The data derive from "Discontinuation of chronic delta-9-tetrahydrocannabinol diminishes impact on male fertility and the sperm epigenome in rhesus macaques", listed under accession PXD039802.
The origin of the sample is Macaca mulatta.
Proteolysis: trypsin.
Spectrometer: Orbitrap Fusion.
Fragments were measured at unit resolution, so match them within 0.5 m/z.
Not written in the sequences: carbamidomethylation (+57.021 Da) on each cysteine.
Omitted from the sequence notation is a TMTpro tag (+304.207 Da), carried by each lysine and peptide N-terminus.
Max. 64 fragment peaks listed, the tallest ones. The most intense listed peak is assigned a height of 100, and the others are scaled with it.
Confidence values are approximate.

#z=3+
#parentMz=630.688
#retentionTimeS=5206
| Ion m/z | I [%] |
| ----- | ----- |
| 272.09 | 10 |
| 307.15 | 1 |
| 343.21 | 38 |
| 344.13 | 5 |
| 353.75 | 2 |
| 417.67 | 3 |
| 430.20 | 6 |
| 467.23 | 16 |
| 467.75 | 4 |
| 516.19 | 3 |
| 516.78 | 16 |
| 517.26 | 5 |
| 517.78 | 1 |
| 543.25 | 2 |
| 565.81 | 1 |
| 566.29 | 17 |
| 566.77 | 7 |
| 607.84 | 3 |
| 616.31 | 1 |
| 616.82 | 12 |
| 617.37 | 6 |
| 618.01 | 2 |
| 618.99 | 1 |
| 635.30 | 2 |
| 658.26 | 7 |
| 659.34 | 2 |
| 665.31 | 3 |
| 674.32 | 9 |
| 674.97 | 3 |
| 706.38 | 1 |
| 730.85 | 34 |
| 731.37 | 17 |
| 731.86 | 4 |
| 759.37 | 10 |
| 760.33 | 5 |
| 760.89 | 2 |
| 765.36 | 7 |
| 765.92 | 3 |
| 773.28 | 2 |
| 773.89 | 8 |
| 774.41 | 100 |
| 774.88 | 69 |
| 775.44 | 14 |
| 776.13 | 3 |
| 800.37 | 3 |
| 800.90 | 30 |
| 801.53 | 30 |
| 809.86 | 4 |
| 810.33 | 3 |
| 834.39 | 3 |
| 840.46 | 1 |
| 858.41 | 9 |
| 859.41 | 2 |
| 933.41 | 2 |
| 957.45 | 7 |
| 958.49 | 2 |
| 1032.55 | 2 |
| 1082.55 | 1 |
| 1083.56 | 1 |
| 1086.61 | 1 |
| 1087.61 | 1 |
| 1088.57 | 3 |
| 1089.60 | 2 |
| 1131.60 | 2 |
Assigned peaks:
y2 272.09
y3 343.21
y4 430.20
y5 543.25
y6 658.26
y7 759.37
y8 858.41
y9 957.45
b4 635.30
b5 706.38
b6 834.39
b7 933.41
b7 2+ 467.23
b8 1032.55
b8 2+ 516.78
b9 1131.60
b9 2+ 566.29
b10 2+ 616.82
b11 2+ 674.32
b12 2+ 730.85
b13 2+ 774.41
b14 2+ 809.86
b10-H2O 2+ 607.84
b11-H2O 2+ 665.31
b13-H2O 2+ 765.36
b14-H2O 2+ 800.90
y6 M+1 659.34
y7 M+1 760.33
y8 M+1 859.41
y9 M+1 958.49
Sequences that fit:
  AMGAAQVVVTDLSAPR - highly likely
PTMs: only the fixed ones
Formula: C75[13C]7H141N21[15N]2O25S
Explained intensity: 63%
Bond coverage: 11 of 15
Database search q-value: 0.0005
Taxon: Macaca mulatta
Observed mass: 1889.042 Da